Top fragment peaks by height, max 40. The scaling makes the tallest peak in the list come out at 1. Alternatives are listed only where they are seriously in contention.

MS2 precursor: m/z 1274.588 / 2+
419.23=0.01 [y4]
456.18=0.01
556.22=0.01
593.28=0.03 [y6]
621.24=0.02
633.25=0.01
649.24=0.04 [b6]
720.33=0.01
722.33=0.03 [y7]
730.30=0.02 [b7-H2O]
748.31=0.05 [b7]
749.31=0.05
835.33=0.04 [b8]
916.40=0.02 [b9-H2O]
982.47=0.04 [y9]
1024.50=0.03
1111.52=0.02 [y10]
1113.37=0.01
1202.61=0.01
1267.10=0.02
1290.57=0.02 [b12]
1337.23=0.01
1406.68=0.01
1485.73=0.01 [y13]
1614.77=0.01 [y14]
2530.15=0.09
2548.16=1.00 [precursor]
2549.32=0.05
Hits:
#1 GDDDVFVSVENIFEFLESSSNAK	99%
Modifications: none; Theoretical neutral mass: 2547.1653 Da; Precursor neutral mass: 2547.161 Da; Stretches of unproven order: G1-F6, N11-I12, F15-L16, S20-K23

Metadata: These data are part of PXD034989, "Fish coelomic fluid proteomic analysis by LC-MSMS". Peptides were generated by digestion with trypsin. Instrument | timsTOF Pro.